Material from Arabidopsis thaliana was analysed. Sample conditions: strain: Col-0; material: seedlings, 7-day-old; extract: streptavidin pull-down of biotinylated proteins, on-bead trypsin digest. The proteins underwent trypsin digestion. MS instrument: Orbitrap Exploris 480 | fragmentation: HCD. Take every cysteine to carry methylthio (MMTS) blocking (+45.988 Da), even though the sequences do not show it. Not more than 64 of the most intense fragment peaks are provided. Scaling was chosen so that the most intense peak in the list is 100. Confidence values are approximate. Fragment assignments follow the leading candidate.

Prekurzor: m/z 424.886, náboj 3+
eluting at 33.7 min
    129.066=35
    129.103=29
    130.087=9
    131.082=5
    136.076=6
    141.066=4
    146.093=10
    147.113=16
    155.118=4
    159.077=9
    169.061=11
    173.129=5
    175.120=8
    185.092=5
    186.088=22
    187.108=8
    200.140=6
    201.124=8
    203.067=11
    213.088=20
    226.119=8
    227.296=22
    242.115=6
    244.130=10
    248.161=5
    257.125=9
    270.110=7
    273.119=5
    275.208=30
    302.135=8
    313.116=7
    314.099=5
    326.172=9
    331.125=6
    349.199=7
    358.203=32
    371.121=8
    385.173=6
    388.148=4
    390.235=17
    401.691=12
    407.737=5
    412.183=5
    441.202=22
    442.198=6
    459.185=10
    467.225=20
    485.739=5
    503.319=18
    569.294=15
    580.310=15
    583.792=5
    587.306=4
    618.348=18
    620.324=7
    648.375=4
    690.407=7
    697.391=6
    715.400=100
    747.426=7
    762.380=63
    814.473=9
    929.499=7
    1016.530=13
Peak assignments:
mz,ion
129.07,b2
129.10,y1-H2O
130.09,y1-NH3
147.11,y1
185.09,internal PD-CO
186.09,internal GQ
187.11,y3-NH3²⁺
203.07,internal SD
213.09,internal PD
244.13,internal DK
257.13,b3
273.12,internal GQS
275.21,y2
302.14,internal SDV
313.12,internal QSD-H2O
326.17,internal PDI
331.13,internal QSD
349.20,y6-H2O²⁺
358.20,y6²⁺
388.15,internal GQSD
390.24,y3
407.74,y7²⁺
441.20,internal PDID
459.19,b5
503.32,y4
569.29,internal PDIDK
618.35,y5
697.39,y6-H2O
715.40,y6
814.47,y7
929.50,y8
1016.53,y9
Hits:
1. AGQSDVPDIDKK: 99%
Modified residues: none; Calculated mass: 1271.6357 Da; Matched intensity: 63%; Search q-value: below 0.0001; Neutral mass: 1271.636 Da